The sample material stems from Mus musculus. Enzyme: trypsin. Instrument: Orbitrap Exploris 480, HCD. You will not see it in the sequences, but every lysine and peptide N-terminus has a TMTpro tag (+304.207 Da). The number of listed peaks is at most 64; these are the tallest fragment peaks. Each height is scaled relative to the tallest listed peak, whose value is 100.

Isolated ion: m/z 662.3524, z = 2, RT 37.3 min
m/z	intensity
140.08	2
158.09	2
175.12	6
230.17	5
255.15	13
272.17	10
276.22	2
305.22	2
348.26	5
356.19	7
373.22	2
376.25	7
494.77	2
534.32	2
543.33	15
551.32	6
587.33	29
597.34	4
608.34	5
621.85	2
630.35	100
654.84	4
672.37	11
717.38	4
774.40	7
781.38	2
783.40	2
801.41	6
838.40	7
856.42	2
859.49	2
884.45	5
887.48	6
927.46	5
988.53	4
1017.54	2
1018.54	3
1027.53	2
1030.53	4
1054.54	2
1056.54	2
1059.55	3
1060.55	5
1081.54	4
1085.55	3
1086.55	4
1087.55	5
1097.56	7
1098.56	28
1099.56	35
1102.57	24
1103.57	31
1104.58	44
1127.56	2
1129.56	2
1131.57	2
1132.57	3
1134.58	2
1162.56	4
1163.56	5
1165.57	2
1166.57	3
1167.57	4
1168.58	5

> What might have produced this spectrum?
AM[+15.9949]EEGLTPR (99%)

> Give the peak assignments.
158.09: y1-NH3
175.12: y1
255.15: y2-NH3
272.17: y2
305.22: cleaved tag
348.26: a1
356.19: y3-NH3
373.22: y3
376.25: b1
543.33: y5
630.35: precursor-CH4SO 2+
672.37: y6
717.38: b4-CH4SO
774.40: b5-CH4SO
781.38: b4
783.40: y7-H2O
801.41: y7
838.40: b5
884.45: y8-CH4SO
887.48: b6-CH4SO
988.53: b7-CH4SO
1131.57: b8-H2O